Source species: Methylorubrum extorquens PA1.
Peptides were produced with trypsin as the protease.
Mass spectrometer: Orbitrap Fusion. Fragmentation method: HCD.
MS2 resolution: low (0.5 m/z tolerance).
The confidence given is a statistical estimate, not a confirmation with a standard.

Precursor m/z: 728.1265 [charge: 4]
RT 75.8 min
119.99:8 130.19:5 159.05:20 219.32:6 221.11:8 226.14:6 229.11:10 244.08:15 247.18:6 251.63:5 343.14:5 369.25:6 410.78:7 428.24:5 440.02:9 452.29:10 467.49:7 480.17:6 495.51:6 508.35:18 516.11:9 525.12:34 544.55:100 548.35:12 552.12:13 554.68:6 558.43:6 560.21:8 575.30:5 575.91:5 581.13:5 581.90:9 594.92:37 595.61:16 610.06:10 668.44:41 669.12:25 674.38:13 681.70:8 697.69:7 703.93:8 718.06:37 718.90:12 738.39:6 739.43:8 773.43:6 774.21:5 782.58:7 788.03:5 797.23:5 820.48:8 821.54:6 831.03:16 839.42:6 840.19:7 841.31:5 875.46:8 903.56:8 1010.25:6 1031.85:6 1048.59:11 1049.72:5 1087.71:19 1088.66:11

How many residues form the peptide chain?
It has 26 residues.

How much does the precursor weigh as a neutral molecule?
2908.477 Da, the result of (m/z minus 1.00728) times 4.

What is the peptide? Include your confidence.
WAIHPSQIDLANEVFTPSEAEVTKAR
Confidence in the match: 99%
Next best: none

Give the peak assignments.
159.05 [immonium W] | 229.11 [y2-NH3] | 410.78 [b7^2] | 452.29 [y8^2] | 467.49 [b8^2] | 508.35 [b4] | 525.12 [b9^2] | 544.55 [y10^2] | 560.21 [y15^3] | 594.92 [y11^2] | 668.44 [y12^2] | 718.06 [y13^2] | 738.39 [b13^2] | 782.58 [y14^2] | 788.03 [b14^2] | 820.48 [b7] | 839.42 [y15^2] | 903.56 [y8] | 1048.59 [b9] | 1049.72 [b9 13C] | 1087.71 [y10] | 1088.66 [y10 13C]

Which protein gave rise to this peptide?
CoA ester lyase (mclA, P71503), residues 254 to 279.

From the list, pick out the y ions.
y8, y10, y11, y12, y13, y14 and y15.